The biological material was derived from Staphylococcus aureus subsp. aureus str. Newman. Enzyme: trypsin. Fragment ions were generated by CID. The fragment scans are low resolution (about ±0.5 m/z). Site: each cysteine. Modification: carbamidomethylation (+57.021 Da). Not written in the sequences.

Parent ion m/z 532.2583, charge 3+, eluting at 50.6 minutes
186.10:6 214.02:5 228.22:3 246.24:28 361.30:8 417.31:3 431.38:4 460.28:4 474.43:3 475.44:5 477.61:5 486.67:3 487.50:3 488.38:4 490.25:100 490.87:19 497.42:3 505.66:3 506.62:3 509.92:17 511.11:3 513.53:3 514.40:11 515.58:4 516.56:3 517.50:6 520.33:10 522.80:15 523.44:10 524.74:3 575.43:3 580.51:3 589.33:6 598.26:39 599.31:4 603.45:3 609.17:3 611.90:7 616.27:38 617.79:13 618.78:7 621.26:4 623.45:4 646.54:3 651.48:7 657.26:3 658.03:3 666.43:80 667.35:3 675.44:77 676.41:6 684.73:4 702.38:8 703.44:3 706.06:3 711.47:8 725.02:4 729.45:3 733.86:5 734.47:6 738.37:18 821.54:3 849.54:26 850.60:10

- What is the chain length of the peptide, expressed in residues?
  Number of residues: 13.

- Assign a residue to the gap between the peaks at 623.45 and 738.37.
  The difference is 114.92, which corresponds to aspartate (D), residue mass 115.03.

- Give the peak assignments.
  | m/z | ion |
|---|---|
| 246.24 | y2+ +VK |
| 361.30 | y3+ +D |
| 623.45 | y5+ +FD |
| 738.37 | y6+ +D |
| 490.25 | y8++ +IK |
| 611.90 | y10++ +KD |
| 616.27 | b5+ |
| 729.45 | b6+ +I |
| 617.79 | b10++ |
| 675.44 | b11++ +D |
| 598.26 | b5-H2O+ |
| 666.43 | b11-H2O++ |

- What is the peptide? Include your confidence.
  ENEKDIKDFDDVK (99%)

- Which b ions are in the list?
  b5, b6, b10 and b11.

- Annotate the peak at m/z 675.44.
  The peak at m/z 675.44 belongs to b11++, i.e. the first 11 residues (ENEKDIKDFDD), charge 2+.